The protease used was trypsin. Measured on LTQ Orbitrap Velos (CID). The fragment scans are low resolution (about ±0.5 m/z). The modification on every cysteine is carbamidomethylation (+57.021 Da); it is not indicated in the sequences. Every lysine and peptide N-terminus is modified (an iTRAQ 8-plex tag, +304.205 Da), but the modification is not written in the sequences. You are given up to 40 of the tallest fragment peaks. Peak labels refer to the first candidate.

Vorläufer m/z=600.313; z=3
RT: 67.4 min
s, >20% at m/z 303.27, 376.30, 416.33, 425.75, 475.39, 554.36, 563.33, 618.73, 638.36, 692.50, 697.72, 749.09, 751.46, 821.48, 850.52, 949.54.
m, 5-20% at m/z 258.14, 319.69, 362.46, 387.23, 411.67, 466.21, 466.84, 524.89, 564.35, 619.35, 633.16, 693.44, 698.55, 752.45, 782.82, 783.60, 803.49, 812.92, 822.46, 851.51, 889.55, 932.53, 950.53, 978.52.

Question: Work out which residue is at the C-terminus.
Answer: R, arginine.

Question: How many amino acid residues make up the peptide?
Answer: The peptide is 12 residues long.

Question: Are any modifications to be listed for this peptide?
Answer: Yes. Mods: oxidation on M2.

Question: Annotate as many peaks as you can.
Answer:
ion	m/z
y2	303.27
b3^2	319.69
b1	376.30
y6^2	411.67
y3	416.33
y7^2	475.39
y8^2	524.89
b7^2	554.36
y4	563.33
y4 M+1	564.35
b8^2	618.73
b3	638.36
y5 or b9^2	692.50
b10^2	749.09
b4	751.46
b4 M+1	752.45
y6-H2O	803.49
b11^2	812.92
y6	821.48
y6 M+1	822.46
b5	850.52
b5 M+1	851.51
y7-NH3	932.53
y7	949.54
y7 M+1	950.53
b6	978.52

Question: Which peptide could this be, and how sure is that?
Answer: AM[Oxidation]DLVQEEFLQR, probability 99%

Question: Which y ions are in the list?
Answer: y2, y3, y4, y6, y7 and y8.

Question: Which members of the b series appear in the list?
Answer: b1, b3, b4, b5, b6, b7, b8, b10 and b11.

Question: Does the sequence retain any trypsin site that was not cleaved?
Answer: No site was missed.